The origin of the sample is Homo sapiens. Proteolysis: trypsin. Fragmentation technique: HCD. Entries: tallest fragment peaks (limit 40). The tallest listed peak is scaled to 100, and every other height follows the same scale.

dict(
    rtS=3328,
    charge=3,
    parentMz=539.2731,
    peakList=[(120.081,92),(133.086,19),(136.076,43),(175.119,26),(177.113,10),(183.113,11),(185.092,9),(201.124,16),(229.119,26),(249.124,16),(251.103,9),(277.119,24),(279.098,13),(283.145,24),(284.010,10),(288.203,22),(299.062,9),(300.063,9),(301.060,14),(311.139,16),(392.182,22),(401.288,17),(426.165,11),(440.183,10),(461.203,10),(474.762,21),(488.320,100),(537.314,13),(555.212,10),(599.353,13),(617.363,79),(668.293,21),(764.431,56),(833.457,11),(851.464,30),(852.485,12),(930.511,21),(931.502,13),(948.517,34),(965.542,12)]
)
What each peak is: imm F at 120.08 | imm Y at 136.08 | y(1) at 175.12 | internal PS at 185.09 | a(2) at 201.12 | b(2) at 229.12 | internal FQ(deam)-CO at 249.12 | internal DY-CO at 251.10 | internal FQ(deam) at 277.12 | internal DY at 279.10 | internal YF-CO at 283.15 | y(2) at 288.20 | internal YF at 311.14 | b(3) at 392.18 | y(3) at 401.29 | internal DYF at 426.17 | internal YFQ(deam) at 440.18 | internal FQ(deam)PS at 461.20 | y(8)++ at 474.76 | y(4) at 488.32 | internal DYFQ(deam) at 555.21 | y(5)-H2O at 599.35 | y(5) at 617.36 | b(5) at 668.29 | y(6) at 764.43 | y(7)-H2O at 833.46 | y(7) at 851.46 | y(8)-H2O at 930.51 | y(8) at 948.52
Peptide call: LDYFQ(deam)PSFESLIR
Chance of being right: 99%
Next best: nothing close
Mods: deamidation on Q5; Backbone bonds with an ion: 10 of 12; Source protein: Bridging integrator 3 (BIN3, Q9NQY0); Location: 191-203; Protein's organism: Homo sapiens; Measured neutral mass: 1614.797 Da